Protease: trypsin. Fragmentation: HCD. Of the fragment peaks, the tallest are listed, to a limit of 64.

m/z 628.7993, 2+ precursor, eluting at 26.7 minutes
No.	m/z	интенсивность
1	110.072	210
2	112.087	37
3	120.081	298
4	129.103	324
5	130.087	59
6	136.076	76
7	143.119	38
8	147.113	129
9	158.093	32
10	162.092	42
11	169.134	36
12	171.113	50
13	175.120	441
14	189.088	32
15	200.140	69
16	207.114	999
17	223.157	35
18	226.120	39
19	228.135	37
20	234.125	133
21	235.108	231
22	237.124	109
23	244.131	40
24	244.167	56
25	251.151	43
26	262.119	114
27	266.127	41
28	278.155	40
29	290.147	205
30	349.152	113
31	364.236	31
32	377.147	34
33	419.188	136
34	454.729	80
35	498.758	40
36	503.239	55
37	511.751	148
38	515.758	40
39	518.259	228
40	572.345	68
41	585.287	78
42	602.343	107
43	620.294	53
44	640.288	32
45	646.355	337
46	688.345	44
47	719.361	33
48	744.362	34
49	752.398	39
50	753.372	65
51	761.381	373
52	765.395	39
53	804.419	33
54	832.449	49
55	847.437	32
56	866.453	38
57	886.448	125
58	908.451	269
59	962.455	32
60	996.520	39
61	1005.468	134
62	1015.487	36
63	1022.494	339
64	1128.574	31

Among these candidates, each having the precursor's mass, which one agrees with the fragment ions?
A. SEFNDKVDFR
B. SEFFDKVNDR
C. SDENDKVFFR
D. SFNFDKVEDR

Best fit: D
b and y ions that find a matching peak: 2 for A, 3 for B, 2 for C and 13 for D.

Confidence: 99%
Assigned peaks: 175.120 (y1), 290.147 (y2), 419.188 (y3), 518.259 (y4), 646.355 (y5), 761.381 (y6), 908.451 (y7), 454.729 (y7++), 1022.494 (y8), 511.751 (y8++), 585.287 (y9++), 235.108 (b2), 349.152 (b3), 158.093 (y1-NH3), 744.362 (y6-NH3), 1005.468 (y8-NH3), 503.239 (y8-NH3++), 207.114 (a2), 620.294 (parent-NH3++), 234.125 (int. FN-CO), 244.131 (int. DK), 262.119 (int. FN), 377.147 (int. NFD), 112.087 (immonium R-NH3), 120.081 (immonium F)